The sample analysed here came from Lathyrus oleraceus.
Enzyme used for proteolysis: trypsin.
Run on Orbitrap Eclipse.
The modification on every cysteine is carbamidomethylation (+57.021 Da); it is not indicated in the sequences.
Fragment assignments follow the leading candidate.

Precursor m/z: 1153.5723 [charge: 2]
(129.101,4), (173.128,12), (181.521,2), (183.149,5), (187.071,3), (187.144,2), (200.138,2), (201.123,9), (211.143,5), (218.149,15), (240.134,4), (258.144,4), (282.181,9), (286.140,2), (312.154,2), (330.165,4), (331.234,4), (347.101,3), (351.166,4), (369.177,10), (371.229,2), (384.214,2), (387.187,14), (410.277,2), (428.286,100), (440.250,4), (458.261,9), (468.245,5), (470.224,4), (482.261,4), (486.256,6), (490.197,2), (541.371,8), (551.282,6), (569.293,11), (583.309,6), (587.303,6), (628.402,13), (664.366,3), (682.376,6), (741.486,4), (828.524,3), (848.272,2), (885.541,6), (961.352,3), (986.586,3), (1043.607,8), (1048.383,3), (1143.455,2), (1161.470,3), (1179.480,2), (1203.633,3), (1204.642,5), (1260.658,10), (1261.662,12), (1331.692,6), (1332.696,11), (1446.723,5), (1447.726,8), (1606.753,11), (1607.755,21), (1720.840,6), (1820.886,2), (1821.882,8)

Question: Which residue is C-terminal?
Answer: Lysine, K.

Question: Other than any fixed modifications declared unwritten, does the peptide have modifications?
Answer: No, none.

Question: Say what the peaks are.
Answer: 218.149 = y2; 331.234 = y3; 428.286 = y4; 541.371 = y5; 628.402 = y6; 741.486 = y7; 828.524 = y8; 885.541 = y9; 986.586 = y10; 1043.607 = y11; 1203.633 = y12; 1260.658 = y13; 1331.692 = y14; 1446.723 = y15; 1606.753 = y16; 1820.886 = y18; 201.123 = b2; 330.165 = b3; 387.187 = b4; 486.256 = b5; 587.303 = b6; 129.101 = y1-H2O; 200.138 = y2-H2O; 410.277 = y4-H2O; 312.154 = b3-H2O; 369.177 = b4-H2O; 468.245 = b5-H2O; 569.293 = b6-H2O; 682.376 = b7-H2O; 173.128 = a2; 458.261 = a5; 183.149 = internal-IP-CO; 187.071 = internal-EG; 211.143 = internal-IP; 240.134 = internal-GVT-H2O; 258.144 = internal-GVT; 282.181 = internal-PLA; 286.140 = internal-EGV; 347.101 = internal-CDA; 371.229 = internal-GVTI; 490.197 = internal-TICD; 1204.642 = y12 isotope; 1261.662 = y13 isotope; 1447.726 = y15 isotope; 1607.755 = y16 isotope

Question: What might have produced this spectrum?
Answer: SLEGVTICDAGCGTGSLSIPLAK - secure, 99%

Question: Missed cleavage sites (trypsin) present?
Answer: None.

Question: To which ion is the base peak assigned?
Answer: The peak at m/z 428.286 is the ion y4, which here means the last 4 residues (PLAK), charge 1+.

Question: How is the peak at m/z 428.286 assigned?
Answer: Ion: y4. m/z: 428.286. Corresponds to the last 4 residues (PLAK), charge 1+.

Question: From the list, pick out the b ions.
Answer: b2, b3, b4, b5 and b6.